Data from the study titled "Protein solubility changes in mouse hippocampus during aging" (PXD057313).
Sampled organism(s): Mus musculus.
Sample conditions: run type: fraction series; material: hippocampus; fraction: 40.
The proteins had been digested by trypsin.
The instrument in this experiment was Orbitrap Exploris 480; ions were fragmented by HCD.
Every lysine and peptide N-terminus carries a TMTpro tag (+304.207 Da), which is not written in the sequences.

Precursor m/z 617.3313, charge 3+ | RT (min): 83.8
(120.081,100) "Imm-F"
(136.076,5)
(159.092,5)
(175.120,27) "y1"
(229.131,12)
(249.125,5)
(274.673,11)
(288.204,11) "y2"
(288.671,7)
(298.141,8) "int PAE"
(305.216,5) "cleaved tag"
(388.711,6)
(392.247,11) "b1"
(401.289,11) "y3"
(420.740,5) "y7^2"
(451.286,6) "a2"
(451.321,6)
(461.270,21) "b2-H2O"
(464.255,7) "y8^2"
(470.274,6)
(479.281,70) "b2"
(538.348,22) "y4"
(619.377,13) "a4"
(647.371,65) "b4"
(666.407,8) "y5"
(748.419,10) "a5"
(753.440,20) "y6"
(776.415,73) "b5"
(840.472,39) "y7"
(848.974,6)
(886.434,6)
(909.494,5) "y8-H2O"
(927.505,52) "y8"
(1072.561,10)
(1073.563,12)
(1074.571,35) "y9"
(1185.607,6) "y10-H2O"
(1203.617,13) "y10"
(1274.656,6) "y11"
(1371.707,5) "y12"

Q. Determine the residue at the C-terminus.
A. Arginine [R].

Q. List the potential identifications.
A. SSPAEFSSSQHLLR, probability 99%

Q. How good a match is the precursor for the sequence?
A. Computed m/z 617.3291, giving +3.6 ppm error.

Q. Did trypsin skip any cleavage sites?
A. None were missed.

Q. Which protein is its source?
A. GRB2-associated-binding protein 2 (Gab2, Q9Z1S8), residues 142 to 155.